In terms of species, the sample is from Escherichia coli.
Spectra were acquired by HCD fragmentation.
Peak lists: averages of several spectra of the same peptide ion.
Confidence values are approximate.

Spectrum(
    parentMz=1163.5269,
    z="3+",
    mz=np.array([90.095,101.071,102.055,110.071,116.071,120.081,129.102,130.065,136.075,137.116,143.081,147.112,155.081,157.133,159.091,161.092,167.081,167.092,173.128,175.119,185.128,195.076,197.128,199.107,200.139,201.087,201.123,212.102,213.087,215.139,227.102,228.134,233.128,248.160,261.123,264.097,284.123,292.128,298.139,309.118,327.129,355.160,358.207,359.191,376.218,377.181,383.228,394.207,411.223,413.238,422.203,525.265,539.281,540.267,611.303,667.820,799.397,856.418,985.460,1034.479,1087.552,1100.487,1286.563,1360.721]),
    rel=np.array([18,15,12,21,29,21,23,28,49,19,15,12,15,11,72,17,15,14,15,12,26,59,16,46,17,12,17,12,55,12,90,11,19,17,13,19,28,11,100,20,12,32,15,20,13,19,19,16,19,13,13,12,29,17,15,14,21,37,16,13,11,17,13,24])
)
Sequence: STPEAIEAIMDGMNWLS[GG]LEWDEGPYYQTK [90%]
Explained intensity: 40%; Backbone bonds with an ion: 8 of 28; Source protein: Glutamate--tRNA ligase (gltX, P04805); Protein's organism: Escherichia coli; Order taken from the database: S1-E19, G23-Y25
Assignments: imm. Q at 101.071, imm. E at 102.055, y2-NH3 2+ at 116.071, y1-H2O at 129.102, imm. Y at 136.075, y1 at 147.112, imm. W at 159.091, a2 at 161.092, y2 at 248.160, EGP internal at 284.123, PEA internal at 298.139, y3-H2O at 358.207, y3-NH3 at 359.191, y3 at 376.218, PEAI internal at 411.223, y4 at 539.281, PEAIE internal at 540.267, PEAIEA internal at 611.303, y7 at 856.418, y8 at 985.460, y9 at 1100.487, y10 at 1286.563